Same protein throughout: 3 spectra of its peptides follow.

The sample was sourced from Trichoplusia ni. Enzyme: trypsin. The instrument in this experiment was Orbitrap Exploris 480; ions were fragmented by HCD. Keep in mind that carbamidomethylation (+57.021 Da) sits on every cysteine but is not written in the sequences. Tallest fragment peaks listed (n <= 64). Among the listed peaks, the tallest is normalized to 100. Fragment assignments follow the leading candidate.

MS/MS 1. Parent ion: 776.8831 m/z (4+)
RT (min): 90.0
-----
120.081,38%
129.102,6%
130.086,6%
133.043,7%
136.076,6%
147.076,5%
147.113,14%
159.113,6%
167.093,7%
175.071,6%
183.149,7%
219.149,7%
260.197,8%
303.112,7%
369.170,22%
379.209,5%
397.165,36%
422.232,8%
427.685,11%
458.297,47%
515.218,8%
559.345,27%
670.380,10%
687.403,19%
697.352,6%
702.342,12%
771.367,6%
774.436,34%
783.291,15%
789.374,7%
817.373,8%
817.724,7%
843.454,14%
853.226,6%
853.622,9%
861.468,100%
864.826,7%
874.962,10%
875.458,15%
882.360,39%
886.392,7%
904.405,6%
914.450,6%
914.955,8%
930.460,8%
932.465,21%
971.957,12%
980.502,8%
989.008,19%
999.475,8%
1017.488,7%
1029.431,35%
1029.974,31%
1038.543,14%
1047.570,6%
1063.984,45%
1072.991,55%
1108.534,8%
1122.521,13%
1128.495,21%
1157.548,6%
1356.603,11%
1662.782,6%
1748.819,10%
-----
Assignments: y(1) +K = 147.11, y(2) +L = 260.20, y(4) +PT = 458.30, y(5) +T = 559.35, y(6) +Q = 687.40, y(7) +S = 774.44, y(8) +S = 861.47, y(10) +SV = 1047.57, y(16)^2+ = 874.96, y(17)^2+ +D = 932.47, y(18)^2+ +I = 989.01, y(19)^2+ +V = 1038.54, b(4) = 397.17, b(7) +PCE = 783.29, b(8) +V = 882.36, b(9) +F = 1029.43, b(9)^2+ = 515.22, b(10) +V = 1128.50, b(12) +ID = 1356.60, b(16)^2+ = 914.45, b(17)^2+ +D = 971.96, b(19)^2+ +DS = 1072.99, b(20)^2+ +V = 1122.52, y(1)-18 = 129.10, y(1)-17 = 130.09, y(6)-17 = 670.38, y(7)-17^2+ = 379.21, y(8)-18 = 843.45, y(8)-18^2+ = 422.23, y(18)-17^2+ = 980.50, b(19)-18^2+ = 1063.98, a(4) = 369.17, internal SS-28 = 147.08, internal SS = 175.07, immonium F = 120.08, immonium C(cam) = 133.04, y(16)^2+ 13C = 875.46, b(16)^2+ 13C = 914.96
Call: AMGHPCEVFVIDTRTIDDSVSSQTPTLK
P(correct): 99%

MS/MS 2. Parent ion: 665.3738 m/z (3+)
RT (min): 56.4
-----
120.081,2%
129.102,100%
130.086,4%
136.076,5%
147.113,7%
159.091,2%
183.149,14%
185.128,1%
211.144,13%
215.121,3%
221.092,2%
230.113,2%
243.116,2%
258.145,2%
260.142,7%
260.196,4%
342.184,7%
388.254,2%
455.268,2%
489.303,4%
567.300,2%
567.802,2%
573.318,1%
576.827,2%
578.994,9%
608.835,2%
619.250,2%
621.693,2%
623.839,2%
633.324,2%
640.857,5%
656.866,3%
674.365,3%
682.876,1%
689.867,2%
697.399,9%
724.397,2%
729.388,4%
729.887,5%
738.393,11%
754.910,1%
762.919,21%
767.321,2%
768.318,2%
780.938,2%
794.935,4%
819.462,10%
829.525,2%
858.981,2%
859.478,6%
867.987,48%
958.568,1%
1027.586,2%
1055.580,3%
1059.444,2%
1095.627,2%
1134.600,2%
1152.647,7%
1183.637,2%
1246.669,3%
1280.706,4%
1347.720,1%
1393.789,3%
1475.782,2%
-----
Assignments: y(1) +K = 147.11, y(2) +I = 260.20, y(3) +Q = 388.25, y(4) +T = 489.30, y(7) +RAI = 829.53, y(8) +E = 958.57, y(9) +H = 1095.63, y(10) +G = 1152.65, y(10)^2+ = 576.83, y(11) +Q = 1280.71, y(11)^2+ = 640.86, y(12) +L = 1393.79, y(12)^2+ = 697.40, y(13)^2+ +M = 762.92, y(14)^2+ +L = 819.46, y(15)^2+ +P = 867.99, y(15)^3+ = 578.99, y(16)^3+ +K = 621.69, b(2) +MK = 260.14, y(1)-18 = 129.10, y(1)-17 = 130.09, y(15)-18^2+ = 858.98, y(15)-17^2+ = 859.48, b(2)-17 = 243.12, internal PL-28 = 183.15, internal AI = 185.13, internal PL = 211.14, internal TQ = 230.11, internal PLM = 342.18, internal PLML = 455.27
Call: MKPLMLQGHERAITQIK
P(correct): 99%

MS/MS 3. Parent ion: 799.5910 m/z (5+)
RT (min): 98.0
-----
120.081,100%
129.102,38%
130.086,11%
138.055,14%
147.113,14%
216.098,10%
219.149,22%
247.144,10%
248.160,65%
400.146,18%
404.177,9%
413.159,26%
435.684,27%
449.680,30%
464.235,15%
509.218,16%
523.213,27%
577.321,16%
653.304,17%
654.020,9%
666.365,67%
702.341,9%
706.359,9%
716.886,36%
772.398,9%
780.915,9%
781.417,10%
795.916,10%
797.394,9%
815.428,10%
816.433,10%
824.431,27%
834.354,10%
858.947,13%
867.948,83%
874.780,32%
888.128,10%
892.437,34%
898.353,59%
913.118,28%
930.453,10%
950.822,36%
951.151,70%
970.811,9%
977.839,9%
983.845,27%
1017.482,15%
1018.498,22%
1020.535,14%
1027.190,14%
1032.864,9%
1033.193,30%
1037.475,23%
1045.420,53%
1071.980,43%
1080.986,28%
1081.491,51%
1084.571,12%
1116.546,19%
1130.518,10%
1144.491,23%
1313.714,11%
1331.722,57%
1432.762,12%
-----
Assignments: y(1) +K = 147.11, y(2) +T = 248.16, y(4) +TD = 464.24, y(5) +I = 577.32, y(6) +E = 706.36, y(7) +W = 892.44, y(8) +K = 1020.54, y(11) +PTL = 1331.72, y(11)^2+ = 666.37, y(12) +T = 1432.76, y(12)^2+ = 716.89, y(13)^2+ +Q = 780.92, y(14)^2+ +S = 824.43, y(15)^2+ +S = 867.95, y(23)^3+ = 874.78, y(24)^3+ +D = 913.12, y(25)^3+ +I = 950.82, y(26)^3+ +V = 983.85, y(27)^3+ +F = 1032.86, b(4) = 413.16, b(7)^2+ +PCE = 400.15, b(8) +V = 898.35, b(8)^2+ = 449.68, b(9) +F = 1045.42, b(9)^2+ = 523.21, b(10) +V = 1144.49, b(18)^2+ = 1037.48, b(19)^2+ +S = 1080.99, b(20)^2+ +V = 1130.52, y(1)-18 = 129.10, y(1)-17 = 130.09, y(11)-18 = 1313.71, y(13)-17^2+ = 772.40, y(14)-18^2+ = 815.43, y(15)-18^2+ = 858.95, b(8)-64 = 834.35, b(19)-18^2+ = 1071.98, internal SQ = 216.10, internal VF-28 = 219.15, internal VF = 247.14, internal SSQT = 404.18, immonium F = 120.08, y(13)^2+ 13C = 781.42, y(25)^3+ 13C = 951.15, y(27)^3+ 13C = 1033.19, b(19)^2+ 13C = 1081.49
Call: AM(ox)GHPCEVFVIDTRTIDDSVSSQTPTLKWEITDTK
P(correct): 99%

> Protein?
Eukaryotic translation initiation factor 3 subunit I (LOC113494477, A0A7E5VK21).

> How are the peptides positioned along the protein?
MKPLMLQGHERAITQIK (1-17), AMGHPCEVFVIDTRTIDDSVSSQTPTLK (115-142), AMGHPCEVFVIDTRTIDDSVSSQTPTLKWEITDTK (115-149).

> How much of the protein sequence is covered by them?
A total of 52 of 329 residues (16%).